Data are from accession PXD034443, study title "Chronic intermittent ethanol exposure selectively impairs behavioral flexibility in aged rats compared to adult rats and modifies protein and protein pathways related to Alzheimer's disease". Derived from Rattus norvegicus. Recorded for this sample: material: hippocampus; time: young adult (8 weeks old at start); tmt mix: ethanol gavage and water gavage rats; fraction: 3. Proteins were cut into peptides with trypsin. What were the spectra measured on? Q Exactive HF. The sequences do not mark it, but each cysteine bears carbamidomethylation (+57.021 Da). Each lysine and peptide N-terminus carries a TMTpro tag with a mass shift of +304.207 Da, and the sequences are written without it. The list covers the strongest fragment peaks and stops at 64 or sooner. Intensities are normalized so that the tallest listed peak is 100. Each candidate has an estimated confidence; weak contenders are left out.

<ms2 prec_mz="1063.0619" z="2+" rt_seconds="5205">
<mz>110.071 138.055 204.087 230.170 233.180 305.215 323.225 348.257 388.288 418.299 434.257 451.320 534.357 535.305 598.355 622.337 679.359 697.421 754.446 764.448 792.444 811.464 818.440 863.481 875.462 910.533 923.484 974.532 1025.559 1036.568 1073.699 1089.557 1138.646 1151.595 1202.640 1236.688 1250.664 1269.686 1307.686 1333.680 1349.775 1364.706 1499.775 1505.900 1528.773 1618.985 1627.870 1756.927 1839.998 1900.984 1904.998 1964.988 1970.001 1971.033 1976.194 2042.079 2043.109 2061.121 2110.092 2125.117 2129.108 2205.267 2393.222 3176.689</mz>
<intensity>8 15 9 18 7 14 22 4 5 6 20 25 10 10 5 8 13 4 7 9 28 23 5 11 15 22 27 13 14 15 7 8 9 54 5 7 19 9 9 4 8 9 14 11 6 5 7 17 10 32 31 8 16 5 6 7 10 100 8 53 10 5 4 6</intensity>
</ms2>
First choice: ETSGLMLDVGGYM(ox)K, high
PTMs: oxidation on M13; Formula: C80[13C]14H155N17[15N]4O29S2; Error: +0.0 ppm; Explained intensity: 52%; Observed mass: 2124.109 Da
Peak assignments: 1151.595 -> b8, 2125.117 -> p, 792.444 -> b5, 923.484 -> b6, 451.320 -> y1, 811.464 -> y5-CH4SO, 910.533 -> y6-CH4SO, 434.257 -> b1, 1250.664 -> b9, 1036.568 -> b7, 875.462 -> y5, 1025.559 -> y7-CH4SO, 305.215 -> whole tag, 679.359 -> b4, 974.532 -> y6, 534.357 -> y2-CH4SO, 535.305 -> b2, 1307.686 -> b10, 1364.706 -> b11, 764.448 -> a5, 1138.646 -> y8-CH4SO, 1269.686 -> y9-CH4SO, 622.337 -> b3, 1089.557 -> y7, 754.446 -> y4-CH4SO, 1627.870 -> y13-CH4SO, 598.355 -> y2, 818.440 -> y4, 1202.640 -> y8, 697.421 -> y3-CH4SO, 1333.680 -> y9